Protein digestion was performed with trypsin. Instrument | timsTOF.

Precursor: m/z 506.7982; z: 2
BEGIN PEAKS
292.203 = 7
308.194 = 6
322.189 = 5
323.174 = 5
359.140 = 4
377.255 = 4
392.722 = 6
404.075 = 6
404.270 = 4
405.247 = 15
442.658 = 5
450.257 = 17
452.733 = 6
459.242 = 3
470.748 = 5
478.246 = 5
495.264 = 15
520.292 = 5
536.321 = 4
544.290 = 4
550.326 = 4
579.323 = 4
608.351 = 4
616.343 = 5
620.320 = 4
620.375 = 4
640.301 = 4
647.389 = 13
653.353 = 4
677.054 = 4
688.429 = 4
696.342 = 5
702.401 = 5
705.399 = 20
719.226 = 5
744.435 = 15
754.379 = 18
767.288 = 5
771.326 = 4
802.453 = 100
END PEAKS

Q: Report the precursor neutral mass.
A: 1011.582 Da. Working: subtract the proton mass 1.00728 from the m/z, then multiply by 2.

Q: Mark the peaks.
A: 495.264 y4, 608.351 y5, 705.399 y6, 802.453 y7, 450.257 y8++, 308.194 b3, 405.247 b4, 377.255 a4, 616.343 PPPLPN internal

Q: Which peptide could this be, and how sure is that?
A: IPPPLPNKH (0.85)

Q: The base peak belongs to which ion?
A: The peak at m/z 802.453 is y7: the last 7 residues (PPLPNKH), charge 1+.